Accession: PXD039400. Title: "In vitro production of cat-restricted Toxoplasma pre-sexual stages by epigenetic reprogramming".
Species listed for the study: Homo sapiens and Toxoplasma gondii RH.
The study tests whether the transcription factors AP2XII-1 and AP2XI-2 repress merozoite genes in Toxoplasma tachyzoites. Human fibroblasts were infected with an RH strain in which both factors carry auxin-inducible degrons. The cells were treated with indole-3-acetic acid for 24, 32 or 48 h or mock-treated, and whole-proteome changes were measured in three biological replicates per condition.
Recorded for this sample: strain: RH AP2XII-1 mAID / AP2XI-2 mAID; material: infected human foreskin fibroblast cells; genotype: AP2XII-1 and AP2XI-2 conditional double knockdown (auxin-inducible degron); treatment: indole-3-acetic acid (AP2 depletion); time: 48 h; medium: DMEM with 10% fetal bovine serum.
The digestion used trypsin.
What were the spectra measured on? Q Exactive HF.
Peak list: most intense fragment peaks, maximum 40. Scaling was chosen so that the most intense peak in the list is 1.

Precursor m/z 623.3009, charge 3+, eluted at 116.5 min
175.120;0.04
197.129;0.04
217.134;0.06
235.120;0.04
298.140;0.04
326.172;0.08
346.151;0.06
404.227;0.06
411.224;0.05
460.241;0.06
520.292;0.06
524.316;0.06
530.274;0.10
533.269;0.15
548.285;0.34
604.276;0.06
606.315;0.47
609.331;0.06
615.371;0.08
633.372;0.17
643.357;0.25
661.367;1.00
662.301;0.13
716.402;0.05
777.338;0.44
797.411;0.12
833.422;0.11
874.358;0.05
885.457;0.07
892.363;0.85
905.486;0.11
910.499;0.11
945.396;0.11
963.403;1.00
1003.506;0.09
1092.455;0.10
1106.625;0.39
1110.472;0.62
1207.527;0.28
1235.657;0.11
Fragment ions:
ion	m/z
y1 +R	175.120
y3 +QT	404.227
y4 +E	533.269
y6 +DE	777.338
y7 +D	892.363
y8 +A	963.403
y9 +F	1110.472
y10 +P	1207.527
b2 +HP	235.120
b5 +EAL	548.285
b6 +L	661.367
b8 +PF	905.486
y7-H2O	874.358
y8-H2O	945.396
y9-H2O	1092.455
b3-H2O	346.151
b5-H2O	530.274
b6-H2O	643.357
a5	520.292
a6	633.372
internal-PEA	298.140
internal-PEAL	411.224
Leading candidate: HPEALLPFADDEEQTR
Chance of being right: 0.99
Other candidates: nothing close
Chemical formula: C81H122N22O29; Monoisotopic mass: 1866.8748 Da; Protein match: Histone arginine methyltransferase PRMT5 (BN1205_030240, B9QN11); Measured neutral mass: 1866.881 Da